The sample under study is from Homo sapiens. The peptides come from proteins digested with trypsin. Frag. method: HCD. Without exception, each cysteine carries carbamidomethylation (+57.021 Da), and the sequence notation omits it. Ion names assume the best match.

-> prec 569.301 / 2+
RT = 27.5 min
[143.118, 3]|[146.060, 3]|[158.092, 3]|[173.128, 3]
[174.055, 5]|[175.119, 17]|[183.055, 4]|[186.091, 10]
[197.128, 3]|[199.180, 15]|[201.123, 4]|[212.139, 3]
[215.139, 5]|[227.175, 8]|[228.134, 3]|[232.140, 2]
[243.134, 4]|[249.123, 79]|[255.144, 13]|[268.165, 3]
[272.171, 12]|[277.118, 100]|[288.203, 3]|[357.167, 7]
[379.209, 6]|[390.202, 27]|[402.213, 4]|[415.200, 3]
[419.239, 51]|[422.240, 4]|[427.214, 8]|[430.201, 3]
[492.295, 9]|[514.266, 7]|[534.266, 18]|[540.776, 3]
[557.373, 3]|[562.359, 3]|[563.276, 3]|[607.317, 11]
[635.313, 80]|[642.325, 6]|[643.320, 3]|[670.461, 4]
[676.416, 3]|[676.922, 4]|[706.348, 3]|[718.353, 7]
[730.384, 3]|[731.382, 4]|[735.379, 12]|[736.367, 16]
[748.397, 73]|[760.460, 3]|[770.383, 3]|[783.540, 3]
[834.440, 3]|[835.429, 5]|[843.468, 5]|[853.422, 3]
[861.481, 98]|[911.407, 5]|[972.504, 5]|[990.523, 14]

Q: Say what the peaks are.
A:
m/z 175.119: y1 +R
m/z 272.171: y2 +P
m/z 419.239: y3 +F
m/z 534.266: y4 +N[Deamidated]
m/z 635.313: y5 +T
m/z 748.397: y6 +L
m/z 861.481: y7 +L
m/z 990.523: y8 +E
m/z 277.118: b2 +FE
m/z 390.202: b3 +L
m/z 158.092: y1-NH3
m/z 255.144: y2-NH3
m/z 402.213: y3-NH3
m/z 730.384: y6-H2O
m/z 843.468: y7-H2O
m/z 422.240: y7-H2O++
m/z 972.504: y8-H2O
m/z 249.123: a2
m/z 197.128: LT-H2O internal
m/z 199.180: LL-CO internal
m/z 215.139: LT internal
m/z 227.175: LL internal
m/z 243.134: EL internal

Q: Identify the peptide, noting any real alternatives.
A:
#1 FELLTN[Deamidated]FPR (0.99)

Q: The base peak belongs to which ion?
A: The ion at m/z 277.118 is b2, corresponding to the first 2 residues (FE), charge 1+.

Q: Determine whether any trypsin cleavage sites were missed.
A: No.